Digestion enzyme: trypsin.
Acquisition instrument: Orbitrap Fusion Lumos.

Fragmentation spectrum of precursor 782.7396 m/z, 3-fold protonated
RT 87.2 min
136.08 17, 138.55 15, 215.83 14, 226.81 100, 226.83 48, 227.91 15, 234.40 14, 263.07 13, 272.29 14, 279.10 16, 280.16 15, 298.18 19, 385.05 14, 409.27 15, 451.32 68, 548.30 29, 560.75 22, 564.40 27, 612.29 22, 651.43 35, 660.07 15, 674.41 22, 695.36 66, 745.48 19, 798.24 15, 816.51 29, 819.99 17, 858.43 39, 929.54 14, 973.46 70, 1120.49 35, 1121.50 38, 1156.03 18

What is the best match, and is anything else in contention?
(+304.21)-DQFYDM(+15.99)PSLFMSLK(+304.21) (high, 99%)

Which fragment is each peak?
451.32 [y1 +K(+304.21)]; 564.40 [y2 +L]; 651.43 [y3 +S]; 929.54 [y5 +FM]; 548.30 [b2 +(+304.21)-DQ]; 695.36 [b3 +F]; 858.43 [b4 +Y]; 973.46 [b5 +D]; 1120.49 [b6 +M(+15.99)]; 263.07 [int. DM(+15.99)]; 279.10 [int. YD]; 280.16 [int. PSL-H2O]; 298.18 [int. PSL]; 136.08 [Imm-Y]; 1121.50 [b6+i]

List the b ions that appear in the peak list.
b2, b3, b4, b5 and b6.

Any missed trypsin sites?
No, none.